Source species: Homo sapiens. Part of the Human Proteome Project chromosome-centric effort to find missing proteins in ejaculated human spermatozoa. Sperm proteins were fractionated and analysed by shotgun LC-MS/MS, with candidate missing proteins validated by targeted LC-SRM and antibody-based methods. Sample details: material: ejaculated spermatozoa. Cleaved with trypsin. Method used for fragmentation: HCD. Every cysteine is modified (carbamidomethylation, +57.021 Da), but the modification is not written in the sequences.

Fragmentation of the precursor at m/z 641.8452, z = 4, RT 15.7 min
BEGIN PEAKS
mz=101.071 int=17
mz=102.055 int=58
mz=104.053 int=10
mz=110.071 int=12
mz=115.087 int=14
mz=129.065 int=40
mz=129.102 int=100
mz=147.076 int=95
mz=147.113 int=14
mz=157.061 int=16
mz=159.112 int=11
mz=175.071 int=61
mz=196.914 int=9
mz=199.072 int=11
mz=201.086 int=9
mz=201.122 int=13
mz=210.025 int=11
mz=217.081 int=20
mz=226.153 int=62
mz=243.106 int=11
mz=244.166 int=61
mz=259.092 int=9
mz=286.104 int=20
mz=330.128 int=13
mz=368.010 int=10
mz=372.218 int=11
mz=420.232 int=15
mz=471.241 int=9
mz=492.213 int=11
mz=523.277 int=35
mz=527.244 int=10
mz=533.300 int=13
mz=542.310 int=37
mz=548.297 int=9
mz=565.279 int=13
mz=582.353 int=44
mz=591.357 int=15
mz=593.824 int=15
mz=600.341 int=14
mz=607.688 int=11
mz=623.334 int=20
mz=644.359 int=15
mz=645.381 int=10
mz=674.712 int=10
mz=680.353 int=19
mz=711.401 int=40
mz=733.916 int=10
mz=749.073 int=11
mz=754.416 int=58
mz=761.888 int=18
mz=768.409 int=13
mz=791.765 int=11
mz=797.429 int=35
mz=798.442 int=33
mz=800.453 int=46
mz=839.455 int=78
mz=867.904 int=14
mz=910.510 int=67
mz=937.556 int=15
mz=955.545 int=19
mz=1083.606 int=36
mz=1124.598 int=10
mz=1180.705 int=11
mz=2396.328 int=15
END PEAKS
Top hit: SSEEAIQPKEGDIPKSSAKPIQPK
Confidence: good
Molecular formula: C111H186N30O39
Bond coverage: 10 of 23
Neutral mass: 2563.352 Da
Residues the ladder does not order: A5-Q7, P8-I13, P14-K15, S16-K19, P20-I21
Identified fragments:
imm Q: 101.07
imm E: 102.06
y1-18: 129.10
a2: 147.08
y1: 147.11
b2-18: 157.06
b2: 175.07
y2-18: 226.15
y2: 244.17
b3-18: 286.10
internal-EEA: 330.13
y3: 372.22
internal-PKEGD: 527.24
y5: 582.35
y20(3+): 711.40
y21(3+): 754.42
y22(3+): 797.43
y17(2+): 910.51
y9-18: 937.56
y9: 955.55
y11: 1180.71